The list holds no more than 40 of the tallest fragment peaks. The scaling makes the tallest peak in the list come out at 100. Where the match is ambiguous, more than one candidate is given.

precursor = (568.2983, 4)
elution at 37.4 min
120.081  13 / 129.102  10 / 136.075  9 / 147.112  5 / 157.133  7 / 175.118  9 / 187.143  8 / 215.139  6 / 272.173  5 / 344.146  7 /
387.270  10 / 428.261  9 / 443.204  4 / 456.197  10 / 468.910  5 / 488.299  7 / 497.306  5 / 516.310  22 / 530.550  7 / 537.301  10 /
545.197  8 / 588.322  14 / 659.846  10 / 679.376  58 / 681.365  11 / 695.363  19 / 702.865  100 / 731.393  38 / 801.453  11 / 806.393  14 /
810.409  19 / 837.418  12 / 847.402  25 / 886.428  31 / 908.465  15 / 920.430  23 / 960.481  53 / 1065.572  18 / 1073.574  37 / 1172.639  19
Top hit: KVAGPVVVADHMGGAAMYELVR (strong)
Mods: none
Theoretical neutral mass: 2269.1711 Da
Precursor mass error: -3.1 ppm
Matched intensity: 24%
Backbone bonds with an ion: 8 of 21
Protein: H(+)-transporting two-sector ATPase (PPAR00522_LOCUS7494, A0A6U0VAK8)
Residues: 14-35
Neutral mass: 2269.164 Da
Order taken from the database: K1-H11, M12-G14, L20-V21
Annotation: 175.118: y1; 387.270: y3; 516.310: y4; 679.376: y5; 810.409: y6; 537.301: b11^2; 659.846: b14^2; 695.363: b15^2; 136.075: immonium Y

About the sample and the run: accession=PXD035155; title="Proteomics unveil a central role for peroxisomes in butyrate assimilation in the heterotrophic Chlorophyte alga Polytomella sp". In terms of species, the sample is from Polytomella sp. SAG 198.80. The sample: strain: SAG 198.80; material: cells; medium: HBP medium with butyrate (1 gC/L); time: exponential growth phase. The digestion used trypsin. Spectra from Q Exactive HF.